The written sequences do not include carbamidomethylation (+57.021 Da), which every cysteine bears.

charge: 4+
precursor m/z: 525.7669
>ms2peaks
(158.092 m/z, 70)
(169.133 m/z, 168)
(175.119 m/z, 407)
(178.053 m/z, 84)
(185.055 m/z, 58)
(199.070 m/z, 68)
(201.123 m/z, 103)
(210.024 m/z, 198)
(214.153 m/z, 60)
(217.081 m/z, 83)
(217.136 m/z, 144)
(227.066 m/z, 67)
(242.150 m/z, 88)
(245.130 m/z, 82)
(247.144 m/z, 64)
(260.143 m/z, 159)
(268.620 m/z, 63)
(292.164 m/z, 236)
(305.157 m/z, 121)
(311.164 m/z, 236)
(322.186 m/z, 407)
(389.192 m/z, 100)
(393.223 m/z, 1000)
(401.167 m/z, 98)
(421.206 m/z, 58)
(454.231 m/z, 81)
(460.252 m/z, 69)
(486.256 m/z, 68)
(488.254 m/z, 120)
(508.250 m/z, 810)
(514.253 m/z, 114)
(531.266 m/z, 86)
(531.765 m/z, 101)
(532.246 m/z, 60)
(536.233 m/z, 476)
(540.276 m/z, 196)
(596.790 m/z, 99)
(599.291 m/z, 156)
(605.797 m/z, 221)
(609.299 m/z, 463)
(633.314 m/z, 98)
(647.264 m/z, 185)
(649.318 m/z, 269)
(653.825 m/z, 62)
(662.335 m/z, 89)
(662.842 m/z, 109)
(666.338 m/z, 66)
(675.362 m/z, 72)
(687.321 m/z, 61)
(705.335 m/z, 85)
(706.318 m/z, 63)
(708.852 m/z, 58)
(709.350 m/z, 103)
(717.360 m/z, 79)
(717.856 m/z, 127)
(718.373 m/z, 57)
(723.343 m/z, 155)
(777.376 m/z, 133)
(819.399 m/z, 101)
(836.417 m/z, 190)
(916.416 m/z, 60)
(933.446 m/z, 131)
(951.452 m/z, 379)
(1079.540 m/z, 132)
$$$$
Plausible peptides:
1. YKEDIQLMKDLNTDAFR (firm)
Elemental formula: C92H146N24O30S
Error: +1.3 ppm
Matched intensity: 76%
Bonds covered: 15 of 16
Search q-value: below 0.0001
Neutral mass: 2099.038 Da
Order not shown by the fragments: Y1-K2
Peak labels:
y3: 393.223
y4: 508.250
b4: 536.233
y5: 609.299
y1: 175.119
y2: 322.186
y8: 951.452
b5: 649.318
b2: 292.164
y10^2: 605.797
y9^2: 540.276
y7: 836.417
int. MK: 260.143
y6: 723.343
int. LM-CO: 217.136
b6: 777.376
y9: 1079.540
y8-H2O: 933.446
y12-NH3^2: 717.856
int. LMKD: 488.254
y11^2 M+1: 662.842
y9-NH3^2: 531.765
y7-NH3: 819.399
b6^2: 389.192
y10-H2O^2: 596.790
y11^2: 662.335
int. IQ: 242.150
y9-H2O^2: 531.266
y6-H2O: 705.335
int. TD: 217.081
int. LM: 245.130
y12-H2O^2: 717.360
y1-NH3: 158.092
int. KEDI: 486.256
int. TD-H2O: 199.070
b4^2: 268.620
y6-NH3: 706.318
y11-NH3^2: 653.825
int. IQ-CO: 214.153
b3: 421.206

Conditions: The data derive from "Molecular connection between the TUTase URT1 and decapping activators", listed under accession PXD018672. In terms of species, the sample is from Arabidopsis thaliana. The protease here was trypsin.